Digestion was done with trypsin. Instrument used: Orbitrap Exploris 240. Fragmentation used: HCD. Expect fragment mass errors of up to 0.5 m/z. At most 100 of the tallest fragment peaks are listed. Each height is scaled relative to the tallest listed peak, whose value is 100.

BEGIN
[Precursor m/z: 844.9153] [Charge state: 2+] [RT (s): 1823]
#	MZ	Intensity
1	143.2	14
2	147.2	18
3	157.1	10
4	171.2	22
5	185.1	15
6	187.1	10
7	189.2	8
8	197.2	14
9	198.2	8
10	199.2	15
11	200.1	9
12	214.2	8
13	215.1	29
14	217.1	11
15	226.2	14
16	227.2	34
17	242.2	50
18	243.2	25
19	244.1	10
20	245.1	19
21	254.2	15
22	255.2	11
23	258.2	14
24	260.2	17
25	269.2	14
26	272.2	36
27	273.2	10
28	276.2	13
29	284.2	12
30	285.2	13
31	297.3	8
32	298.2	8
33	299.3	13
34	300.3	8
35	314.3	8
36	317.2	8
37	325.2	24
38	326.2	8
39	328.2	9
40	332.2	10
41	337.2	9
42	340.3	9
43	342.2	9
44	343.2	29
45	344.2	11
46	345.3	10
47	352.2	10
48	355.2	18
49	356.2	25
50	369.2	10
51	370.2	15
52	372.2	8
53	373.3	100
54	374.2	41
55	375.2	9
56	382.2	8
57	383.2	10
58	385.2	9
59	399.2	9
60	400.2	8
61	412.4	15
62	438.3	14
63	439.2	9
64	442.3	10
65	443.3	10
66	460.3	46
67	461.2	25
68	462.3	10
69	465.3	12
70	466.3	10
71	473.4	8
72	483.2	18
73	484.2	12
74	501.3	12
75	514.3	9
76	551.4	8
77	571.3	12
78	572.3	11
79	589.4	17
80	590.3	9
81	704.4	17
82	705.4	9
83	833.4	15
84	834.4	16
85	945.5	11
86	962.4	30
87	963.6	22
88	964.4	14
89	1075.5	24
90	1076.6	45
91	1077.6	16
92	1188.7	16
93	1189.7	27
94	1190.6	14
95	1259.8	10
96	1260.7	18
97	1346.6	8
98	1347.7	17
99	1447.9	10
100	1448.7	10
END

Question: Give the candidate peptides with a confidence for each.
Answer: AGITSALLEEDESPEK (0.99)

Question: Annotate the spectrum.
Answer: 147.2 [y_1], 214.2 [a_3], 242.2 [b_3], 258.2 [y_2-H2O], 276.2 [y_2], 325.2 [b_4-H2O], 343.2 [b_4], 355.2 [y_3-H2O], 356.2 [y_3-NH3], 373.3 [y_3], 442.3 [y_4-H2O], 443.3 [y_4-NH3], 460.3 [y_4], 473.4 [a_6], 483.2 [b_6-H2O], 501.3 [b_6], 571.3 [y_5-H2O], 589.4 [y_5], 704.4 [y_6], 705.4 [y_6 iso1], 833.4 [y_7], 962.4 [y_8], 963.6 [y_8 iso1], 1075.5 [y_9], 1188.7 [y_10], 1259.8 [y_11], 1346.6 [y_12], 1447.9 [y_13], 1448.7 [y_13 iso1]